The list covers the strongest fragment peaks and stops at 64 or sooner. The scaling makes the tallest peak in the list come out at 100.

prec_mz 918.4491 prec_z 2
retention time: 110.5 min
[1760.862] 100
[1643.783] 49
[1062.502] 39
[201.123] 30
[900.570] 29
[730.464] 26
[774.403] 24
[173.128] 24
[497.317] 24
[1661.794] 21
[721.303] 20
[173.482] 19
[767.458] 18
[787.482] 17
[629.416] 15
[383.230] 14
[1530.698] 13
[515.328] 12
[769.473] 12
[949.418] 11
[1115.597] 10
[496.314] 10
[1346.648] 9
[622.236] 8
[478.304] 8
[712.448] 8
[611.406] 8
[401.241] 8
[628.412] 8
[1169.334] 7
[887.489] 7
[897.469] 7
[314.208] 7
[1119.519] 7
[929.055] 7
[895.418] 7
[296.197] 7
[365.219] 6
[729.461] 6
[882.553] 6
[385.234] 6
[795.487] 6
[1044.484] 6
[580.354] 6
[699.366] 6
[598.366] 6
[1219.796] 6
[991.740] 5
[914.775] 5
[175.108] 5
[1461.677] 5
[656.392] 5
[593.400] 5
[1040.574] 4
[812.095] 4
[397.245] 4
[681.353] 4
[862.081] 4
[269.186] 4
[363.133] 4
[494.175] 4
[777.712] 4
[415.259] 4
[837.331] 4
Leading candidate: SM[+15.9949]QMGAVDLLGGGLDSLVG, probability 0.85 or SMQM[+15.9949]GAVDLLGGGLDSLVG, probability 0.10
Same sequence; the site is what is uncertain.
Monoisotopic mass: 1834.8805 Da
Error: +1.7 ppm
Intensity explained: 51%
Cleavages seen: 11 of 18
Protein match: AP-2 complex subunit beta (AP2B1, P63010)
Taxon: Homo sapiens
Identified fragments, assuming the first:
  175.108 y_2+
  774.403 y_9+
  887.489 y_10+
  1115.597 y_12+
  363.133 b_3+
  494.175 b_4+
  622.236 b_6+
  721.303 b_7+
  949.418 b_9+
  1062.502 b_10+
  1119.519 b_11+
  1346.648 b_14+
  1461.677 b_15+
  1661.794 b_17+
  1760.862 b_18+
  699.366 y_8-H2O+
  1044.484 b_10-H2O+
  1530.698 b_16-H2O+
  1643.783 b_17-H2O+
  173.128 int(SL-CO)
  201.123 int(SL)

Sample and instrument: Species of origin: Homo sapiens. Experimental condition: run type: fraction series; strain: SK-N-MC expressing HLA-A*02:01; material: cells; health: Ewing sarcoma; treatment: untreated; extract: HLA class I peptides (bb7.2 immunoprecipitation); fraction: 9. Digestion: none; peptides measured without protease treatment. Run on Orbitrap Fusion.